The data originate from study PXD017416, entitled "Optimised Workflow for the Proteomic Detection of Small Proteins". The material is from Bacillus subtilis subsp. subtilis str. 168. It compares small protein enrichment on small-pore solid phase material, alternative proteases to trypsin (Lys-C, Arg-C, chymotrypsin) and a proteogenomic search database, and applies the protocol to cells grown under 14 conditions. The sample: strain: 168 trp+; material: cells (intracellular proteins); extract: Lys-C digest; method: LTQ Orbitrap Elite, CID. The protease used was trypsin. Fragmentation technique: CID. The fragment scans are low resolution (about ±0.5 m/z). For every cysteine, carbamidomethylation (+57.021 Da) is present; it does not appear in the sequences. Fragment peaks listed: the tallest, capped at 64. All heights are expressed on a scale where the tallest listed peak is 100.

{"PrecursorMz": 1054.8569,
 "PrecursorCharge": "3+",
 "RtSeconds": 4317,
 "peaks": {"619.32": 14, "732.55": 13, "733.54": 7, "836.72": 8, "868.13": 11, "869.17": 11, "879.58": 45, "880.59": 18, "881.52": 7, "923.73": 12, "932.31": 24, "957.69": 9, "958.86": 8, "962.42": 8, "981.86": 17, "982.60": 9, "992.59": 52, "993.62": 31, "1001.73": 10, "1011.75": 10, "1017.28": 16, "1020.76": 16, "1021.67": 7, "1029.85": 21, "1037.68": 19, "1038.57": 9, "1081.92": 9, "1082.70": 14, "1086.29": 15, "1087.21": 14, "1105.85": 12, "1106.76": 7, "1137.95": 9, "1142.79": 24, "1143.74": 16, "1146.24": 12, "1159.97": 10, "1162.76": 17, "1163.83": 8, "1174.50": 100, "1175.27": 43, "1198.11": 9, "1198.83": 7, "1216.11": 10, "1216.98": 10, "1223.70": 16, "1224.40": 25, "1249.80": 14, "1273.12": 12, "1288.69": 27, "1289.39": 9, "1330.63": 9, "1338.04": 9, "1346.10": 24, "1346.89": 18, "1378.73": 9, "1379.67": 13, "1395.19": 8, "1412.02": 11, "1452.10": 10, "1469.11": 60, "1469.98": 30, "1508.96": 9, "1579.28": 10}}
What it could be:
#1 LIDMDEVGQEAVQRAEESGIIFIDEIDK [very strong, 99%]
Chemical formula: C136H220N34O50S; Monoisotopic mass: 3161.5438 Da; Bonds covered: 19 of 27; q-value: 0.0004; From protein: ATP-dependent protease ATPase subunit ClpY (clpY, P39778); Organism: Bacillus subtilis; Precursor neutral mass: 3161.549 Da
Peak identities:
m/z 619.32: y5
m/z 732.55: y6
m/z 879.58: y7
m/z 992.59: y8
m/z 1105.85: y9
m/z 1162.76: y10
m/z 1249.80: y11
m/z 1378.73: y12
m/z 868.13: y15²⁺
m/z 932.31: y16²⁺
m/z 981.86: y17²⁺
m/z 1017.28: y18²⁺
m/z 1081.92: y19²⁺
m/z 1174.50: y21²⁺
m/z 1223.70: y22²⁺
m/z 1346.10: y24²⁺
m/z 1469.11: y26²⁺
m/z 957.69: b17²⁺
m/z 1029.85: b19²⁺
m/z 1086.29: b20²⁺
m/z 1142.79: b21²⁺
m/z 1216.11: b22²⁺
m/z 1273.12: b23²⁺
m/z 1330.63: b24²⁺
m/z 1508.96: b27²⁺
m/z 1020.76: b19-H2O²⁺
m/z 733.54: y6+i
m/z 880.59: y7+i
m/z 993.62: y8+i
m/z 1106.76: y9+i
m/z 1163.83: y10+i